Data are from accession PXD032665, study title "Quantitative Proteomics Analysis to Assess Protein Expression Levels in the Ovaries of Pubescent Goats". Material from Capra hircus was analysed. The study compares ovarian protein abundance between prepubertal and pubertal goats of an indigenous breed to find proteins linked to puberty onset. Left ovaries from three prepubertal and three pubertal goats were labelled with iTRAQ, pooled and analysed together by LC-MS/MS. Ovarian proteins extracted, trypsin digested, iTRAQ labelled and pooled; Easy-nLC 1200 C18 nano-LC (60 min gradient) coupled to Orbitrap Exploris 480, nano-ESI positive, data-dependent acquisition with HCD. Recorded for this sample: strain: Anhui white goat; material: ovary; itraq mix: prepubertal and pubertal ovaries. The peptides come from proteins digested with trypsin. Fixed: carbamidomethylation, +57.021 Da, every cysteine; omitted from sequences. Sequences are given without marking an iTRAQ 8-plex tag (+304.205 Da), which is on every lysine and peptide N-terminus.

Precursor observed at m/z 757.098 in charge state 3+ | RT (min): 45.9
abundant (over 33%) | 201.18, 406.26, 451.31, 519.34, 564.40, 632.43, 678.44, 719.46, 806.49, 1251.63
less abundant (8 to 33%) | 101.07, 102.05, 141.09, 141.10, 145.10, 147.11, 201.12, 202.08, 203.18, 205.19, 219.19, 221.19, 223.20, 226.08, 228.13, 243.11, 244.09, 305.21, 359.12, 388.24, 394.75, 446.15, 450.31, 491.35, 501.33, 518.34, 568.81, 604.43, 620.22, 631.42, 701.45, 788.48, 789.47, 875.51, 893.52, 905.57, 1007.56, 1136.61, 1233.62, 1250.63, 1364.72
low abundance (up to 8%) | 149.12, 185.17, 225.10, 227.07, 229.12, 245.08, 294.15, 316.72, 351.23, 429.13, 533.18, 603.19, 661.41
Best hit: TLISSSNEN[Deamidated]LVQNLK (99%)
Mods: deamidation on N9
Explained intensity: 73%
Bond coverage: 13 of 14
Protein: Lipid-binding serum glycoprotein N-terminal domain-containing protein (LOC102171351, A0A452DYF3)
Residues: 137-151
Organism: Capra hircus
Annotation:
101.07	immonium Q
102.05	immonium E
201.12	internal-IS
202.08	internal-SN
226.08	internal-NE-H2O
227.07	internal-EN[Deamidated]-H2O
228.13	internal-VQ
229.12	internal-N[Deamidated]L
243.11	internal-QN
244.09	internal-NE
245.08	internal-EN[Deamidated]
305.21	tag ion
359.12	internal-NEN[Deamidated]
406.26	b1
446.15	internal-SNEN[Deamidated]
451.31	y1
491.35	a2
501.33	b2-H2O
519.34	b2
564.40	y2
604.43	a3
632.43	b3
661.41	y3-NH3
678.44	y3
701.45	b4-H2O
719.46	b4
788.48	b5-H2O
789.47	y4-NH3
806.49	b5
875.51	b6-H2O
893.52	b6
905.57	y5
1007.56	b7
1136.61	b8
1233.62	b9-H2O
1251.63	b9
1364.72	b10